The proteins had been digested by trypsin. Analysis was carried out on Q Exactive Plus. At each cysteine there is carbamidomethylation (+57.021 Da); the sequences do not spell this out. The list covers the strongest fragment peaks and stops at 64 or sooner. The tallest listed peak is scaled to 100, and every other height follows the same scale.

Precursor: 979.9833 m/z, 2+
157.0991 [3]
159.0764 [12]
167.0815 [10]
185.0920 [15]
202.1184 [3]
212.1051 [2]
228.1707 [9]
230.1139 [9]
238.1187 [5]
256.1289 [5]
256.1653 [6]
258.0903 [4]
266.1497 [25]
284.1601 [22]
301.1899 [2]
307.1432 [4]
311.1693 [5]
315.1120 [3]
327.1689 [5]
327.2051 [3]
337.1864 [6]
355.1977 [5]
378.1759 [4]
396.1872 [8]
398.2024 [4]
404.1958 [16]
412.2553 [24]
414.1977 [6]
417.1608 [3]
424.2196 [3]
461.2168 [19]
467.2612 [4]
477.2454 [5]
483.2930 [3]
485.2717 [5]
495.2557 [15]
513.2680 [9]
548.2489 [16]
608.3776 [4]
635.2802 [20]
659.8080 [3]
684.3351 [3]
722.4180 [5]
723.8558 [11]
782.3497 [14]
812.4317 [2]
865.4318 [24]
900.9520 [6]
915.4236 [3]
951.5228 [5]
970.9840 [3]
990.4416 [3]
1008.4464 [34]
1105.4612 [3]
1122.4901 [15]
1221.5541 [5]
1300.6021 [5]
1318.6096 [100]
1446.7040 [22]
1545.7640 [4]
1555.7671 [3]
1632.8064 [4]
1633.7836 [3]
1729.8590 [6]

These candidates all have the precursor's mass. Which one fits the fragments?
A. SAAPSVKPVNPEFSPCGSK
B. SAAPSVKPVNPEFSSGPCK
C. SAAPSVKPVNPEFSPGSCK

B (SAAPSVKPVNPEFSSGPCK). Compare the matched b and y ions: 21 for A, 25 for B and 22 for C.

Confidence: confident, 99%
Peaks accounted for: [(307.14, "y(2)"), (404.20, "y(3)"), (461.22, "y(4)"), (548.25, "y(5)"), (635.28, "y(6)"), (782.35, "y(7)"), (1008.45, "y(9)"), (1122.49, "y(10)"), (1221.55, "y(11)"), (1318.61, "y(12)"), (659.81, "y(12)^2"), (1446.70, "y(13)"), (723.86, "y(13)^2"), (1545.76, "y(14)"), (1632.81, "y(15)"), (1729.86, "y(16)"), (865.43, "y(16)^2"), (900.95, "y(17)^2"), (159.08, "b(2)"), (230.11, "b(3)"), (327.17, "b(4)"), (414.20, "b(5)"), (513.27, "b(6)"), (951.52, "b(10)"), (1555.77, "b(16)"), (990.44, "y(9)-18"), (1105.46, "y(10)-17"), (1300.60, "y(12)-18"), (212.11, "b(3)-18"), (396.19, "b(5)-18"), (495.26, "b(6)-18"), (467.26, "b(10)-18^2"), (202.12, "a(3)"), (485.27, "a(6)"), (970.98, "precursor-18^2"), (167.08, "internal PS-18"), (185.09, "internal PS"), (228.17, "internal VK"), (238.12, "internal APS-18"), (256.13, "internal APS"), (258.09, "internal PC"), (266.15, "internal PSV-18"), (284.16, "internal PSV"), (311.17, "internal PVN"), (315.11, "internal GPC"), (355.20, "internal APSV"), (412.26, "internal PSVK"), (608.38, "internal PSVKPV"), (684.34, "internal PVNPEF")]